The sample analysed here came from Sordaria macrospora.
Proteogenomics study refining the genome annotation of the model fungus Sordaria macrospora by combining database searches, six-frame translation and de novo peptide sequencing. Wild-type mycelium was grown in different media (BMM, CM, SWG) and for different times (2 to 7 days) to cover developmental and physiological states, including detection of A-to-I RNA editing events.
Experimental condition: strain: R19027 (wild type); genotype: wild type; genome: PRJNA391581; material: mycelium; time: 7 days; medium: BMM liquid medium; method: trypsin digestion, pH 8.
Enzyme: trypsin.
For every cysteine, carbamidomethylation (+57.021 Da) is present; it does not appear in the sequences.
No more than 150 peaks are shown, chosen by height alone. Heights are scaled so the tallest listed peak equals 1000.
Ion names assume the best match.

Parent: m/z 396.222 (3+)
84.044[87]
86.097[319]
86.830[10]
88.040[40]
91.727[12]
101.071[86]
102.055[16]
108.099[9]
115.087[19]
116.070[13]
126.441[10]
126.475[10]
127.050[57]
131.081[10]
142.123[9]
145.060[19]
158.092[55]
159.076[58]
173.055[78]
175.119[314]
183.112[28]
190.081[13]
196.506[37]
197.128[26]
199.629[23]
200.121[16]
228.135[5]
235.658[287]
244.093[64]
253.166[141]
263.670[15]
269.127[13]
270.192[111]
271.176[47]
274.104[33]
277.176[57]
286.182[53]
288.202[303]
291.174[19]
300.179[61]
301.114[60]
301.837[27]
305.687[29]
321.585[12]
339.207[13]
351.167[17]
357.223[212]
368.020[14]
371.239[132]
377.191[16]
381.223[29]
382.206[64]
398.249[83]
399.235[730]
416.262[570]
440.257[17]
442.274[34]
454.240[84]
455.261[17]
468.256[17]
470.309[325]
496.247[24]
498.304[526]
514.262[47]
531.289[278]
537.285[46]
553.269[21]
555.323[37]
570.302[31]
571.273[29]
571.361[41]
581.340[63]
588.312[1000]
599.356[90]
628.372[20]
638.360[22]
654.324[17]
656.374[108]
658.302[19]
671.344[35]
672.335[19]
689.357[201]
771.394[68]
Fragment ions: y(1) at 175.119; y(2) at 288.202; y(3) at 416.262; y(4) at 531.289; y(5) at 588.312; y(6) at 689.357; y(9)^2 at 537.285; b(2) at 270.192; b(3) at 399.235; b(3)^2 at 200.121; b(4) at 498.304; b(5) at 599.356; b(5)^2 at 300.179; b(6) at 656.374; b(7) at 771.394; y(1)-NH3 at 158.092; y(2)-NH3 at 271.176; y(3)-H2O at 398.249; y(4)-NH3 at 514.262; y(5)-H2O at 570.302; y(6)-H2O at 671.344; y(6)-NH3 at 672.335; b(2)-NH3 at 253.166; b(3)-H2O at 381.223; b(3)-NH3 at 382.206; b(5)-H2O at 581.340; b(5)-H2O^2 at 291.174; b(6)-H2O at 638.360; a(3) at 371.239; a(4) at 470.309; internal-TG-CO at 131.081; internal-GD-CO at 145.060; internal-TG at 159.076; internal-GD at 173.055; internal-DQ at 244.093; internal-TGD at 274.104; internal-GDQ at 301.114; imm(E-H2O) at 84.044; imm(L/I) at 86.097; imm(D) at 88.040; imm(Q) at 101.071; imm(E) at 102.055
Peptide call: IREVTGDQIR
Confidence: confident
Calculated mass: 1185.6466 Da | Intensity explained: 82% | Backbone bonds with an ion: 9 of 9 | Organism: Sordaria macrospora | Residues whose order the peaks leave open: none